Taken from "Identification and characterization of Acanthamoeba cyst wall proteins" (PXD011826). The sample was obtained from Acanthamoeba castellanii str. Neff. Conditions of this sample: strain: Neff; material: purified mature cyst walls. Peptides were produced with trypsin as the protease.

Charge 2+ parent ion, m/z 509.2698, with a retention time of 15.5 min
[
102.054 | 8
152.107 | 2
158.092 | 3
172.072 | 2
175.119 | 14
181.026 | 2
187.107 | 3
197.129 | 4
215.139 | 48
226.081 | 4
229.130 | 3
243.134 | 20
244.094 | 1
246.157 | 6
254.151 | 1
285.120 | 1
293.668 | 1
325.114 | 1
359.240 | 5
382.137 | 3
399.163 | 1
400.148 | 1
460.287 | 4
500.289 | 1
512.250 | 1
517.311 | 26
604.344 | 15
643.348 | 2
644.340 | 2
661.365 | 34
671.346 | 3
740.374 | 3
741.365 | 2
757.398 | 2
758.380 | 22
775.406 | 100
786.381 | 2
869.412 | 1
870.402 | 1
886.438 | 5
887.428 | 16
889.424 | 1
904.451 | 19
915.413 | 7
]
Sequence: LENGSGTIAR
Certainty: firm
Mods: none | Elemental formula: C41H72N14O16 | Precursor error: -0.0 ppm | Matched intensity: 90% | Protein match: Polymorphic outer membrane protein (ACA1_068630, L8HCK8) | Location: 164-173 | Measured neutral mass: 1016.525 Da | Cleavage: one end was not made by the enzyme | Residues the ladder does not order: none
Explained peaks: imm. E 102.054, y1-NH3 158.092, internal-NG 172.072, y1 175.119, a2 215.139, internal-EN-H2O 226.081, y2-NH3 229.130, b2 243.134, internal-EN 244.094, y2 246.157, y6-H2O++ 293.668, y3 359.240, y4 460.287, y5 517.311, y6 604.344, y7-H2O 643.348, y7-NH3 644.340, y7 661.365, y8-H2O 757.398, y8-NH3 758.380, y8 775.406, y9-H2O 886.438, y9-NH3 887.428, y9 904.451